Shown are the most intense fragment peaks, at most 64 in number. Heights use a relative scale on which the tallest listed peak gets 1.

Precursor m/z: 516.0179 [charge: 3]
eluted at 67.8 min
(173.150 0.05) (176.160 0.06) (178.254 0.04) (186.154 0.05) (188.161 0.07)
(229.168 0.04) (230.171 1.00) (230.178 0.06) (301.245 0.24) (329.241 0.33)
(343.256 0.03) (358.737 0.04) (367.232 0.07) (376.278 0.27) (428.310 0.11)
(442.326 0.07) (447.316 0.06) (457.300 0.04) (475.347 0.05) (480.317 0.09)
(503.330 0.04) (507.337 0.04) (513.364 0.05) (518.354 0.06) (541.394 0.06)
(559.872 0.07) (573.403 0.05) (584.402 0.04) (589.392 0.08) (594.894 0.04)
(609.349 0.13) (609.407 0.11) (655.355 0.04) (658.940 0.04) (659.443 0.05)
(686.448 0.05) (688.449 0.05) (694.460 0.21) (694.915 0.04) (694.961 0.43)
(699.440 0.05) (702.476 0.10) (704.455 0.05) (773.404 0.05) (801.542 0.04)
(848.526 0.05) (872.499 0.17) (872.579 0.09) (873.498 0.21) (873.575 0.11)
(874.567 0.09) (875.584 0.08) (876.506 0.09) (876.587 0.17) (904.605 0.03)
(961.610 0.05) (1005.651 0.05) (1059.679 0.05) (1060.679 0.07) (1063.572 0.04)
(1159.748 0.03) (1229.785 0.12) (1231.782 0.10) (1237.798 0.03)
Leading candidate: (tmt)-VVITK(tmt)NGK(tmt)
Confidence: 98%
PTMs: a TMT 6/10/11-plex tag on the N-terminus, a TMT 6/10/11-plex tag on K5 and a TMT 6/10/11-plex tag on K8
Calculated mass: 1545.0222 Da
Intensity explained: 37%
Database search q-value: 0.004
Protein: Prevent-host-death family protein (Dhaf_4056, B8FT50)
Protein positions: 39-46
Protein's organism: Desulfitobacterium hafniense
Neutral mass: 1545.032 Da
Peptide ends: one end was not made by the enzyme
Matched peaks:
(173.150 0.05)[?] (176.160 0.06)[?] (178.254 0.04)[?] (186.154 0.05)[?] (188.161 0.07)[?]
(229.168 0.04)[?] (230.171 1.00)[cleaved tag] (230.178 0.06)[?] (301.245 0.24)[a1] (329.241 0.33)[b1]
(343.256 0.03)[?] (358.737 0.04)[?] (367.232 0.07)[?] (376.278 0.27)[y1] (428.310 0.11)[b2]
(442.326 0.07)[?] (447.316 0.06)[?] (457.300 0.04)[?] (475.347 0.05)[?] (480.317 0.09)[?]
(503.330 0.04)[y5^2] (507.337 0.04)[?] (513.364 0.05)[?] (518.354 0.06)[?] (541.394 0.06)[b3]
(559.872 0.07)[y6^2] (573.403 0.05)[?] (584.402 0.04)[?] (589.392 0.08)[?] (594.894 0.04)[?]
(609.349 0.13)[?] (609.407 0.11)[y7^2] (655.355 0.04)[?] (658.940 0.04)[?] (659.443 0.05)[?]
(686.448 0.05)[int. ITK(tmt)N] (688.449 0.05)[?] (694.460 0.21)[?] (694.915 0.04)[?] (694.961 0.43)[?]
(699.440 0.05)[?] (702.476 0.10)[?] (704.455 0.05)[?] (773.404 0.05)[?] (801.542 0.04)[?]
(848.526 0.05)[?] (872.499 0.17)[?] (872.579 0.09)[?] (873.498 0.21)[?] (873.575 0.11)[?]
(874.567 0.09)[?] (875.584 0.08)[?] (876.506 0.09)[?] (876.587 0.17)[?] (904.605 0.03)[y4]
(961.610 0.05)[?] (1005.651 0.05)[y5] (1059.679 0.05)[?] (1060.679 0.07)[?] (1063.572 0.04)[?]
(1159.748 0.03)[?] (1229.785 0.12)[?] (1231.782 0.10)[?] (1237.798 0.03)[?]

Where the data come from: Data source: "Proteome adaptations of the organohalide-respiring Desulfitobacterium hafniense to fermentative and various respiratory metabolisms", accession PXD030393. The sample is from Desulfitobacterium hafniense DCB-2. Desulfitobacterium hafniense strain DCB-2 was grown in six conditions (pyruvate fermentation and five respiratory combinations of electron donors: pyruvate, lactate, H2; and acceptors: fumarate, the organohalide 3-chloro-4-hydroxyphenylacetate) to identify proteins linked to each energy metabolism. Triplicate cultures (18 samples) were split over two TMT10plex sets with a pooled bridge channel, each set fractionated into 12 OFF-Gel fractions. The sample: strain: DCB-2; material: cells; extract: OFF-Gel peptide fraction; fraction: 12. Proteins were cut into peptides with trypsin. Spectra were acquired by HCD fragmentation; the instrument was Orbitrap Fusion Lumos.